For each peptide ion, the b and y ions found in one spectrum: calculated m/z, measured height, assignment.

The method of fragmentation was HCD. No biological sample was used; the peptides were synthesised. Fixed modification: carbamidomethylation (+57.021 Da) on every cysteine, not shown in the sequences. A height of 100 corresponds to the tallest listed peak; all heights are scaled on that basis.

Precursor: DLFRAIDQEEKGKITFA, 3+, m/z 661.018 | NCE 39
229.118(21%) = b2
237.123(52%) = y2
266.648(2%) = b4++
302.166(3%) = b5++
338.171(3%) = y3
358.708(1%) = b6++
376.187(4%) = b3
382.737(2%) = y7++
416.222(4%) = b7++
532.288(22%) = b4
544.772(2%) = b9++
603.325(53%) = b5
636.372(8%) = y6
673.341(2%) = b11++
701.852(11%) = b12++
716.409(36%) = b6
764.466(7%) = y7
765.899(15%) = b13++
822.441(4%) = b14++
831.436(100%) = b7
872.965(6%) = b15++
876.968(2%) = y15++
893.509(2%) = y8
959.495(22%) = b8
1088.537(17%) = b9
1217.580(15%) = b10
1345.675(3%) = b11

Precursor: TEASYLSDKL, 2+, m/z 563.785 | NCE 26
132.102(3%) = y1
231.098(65%) = b2
260.197(4%) = y2
302.135(14%) = b3
369.705(1%) = y6++
375.224(4%) = y3
389.167(4%) = b4
462.256(16%) = y4
498.238(1%) = b9++
513.261(1%) = y9++
552.230(1%) = b5
575.340(15%) = y5
665.314(2%) = b6
738.403(13%) = y6
825.435(32%) = y7
867.373(2%) = b8
896.472(100%) = y8
995.468(1%) = b9
1025.515(6%) = y9

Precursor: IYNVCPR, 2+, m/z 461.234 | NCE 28
175.119(1%) = y1
272.172(6%) = y2
277.155(13%) = b2
323.160(1%) = y5++
391.198(6%) = b3
404.692(3%) = y6++
432.202(13%) = y3
490.266(1%) = b4
531.271(16%) = y4
645.314(100%) = y5
808.377(40%) = y6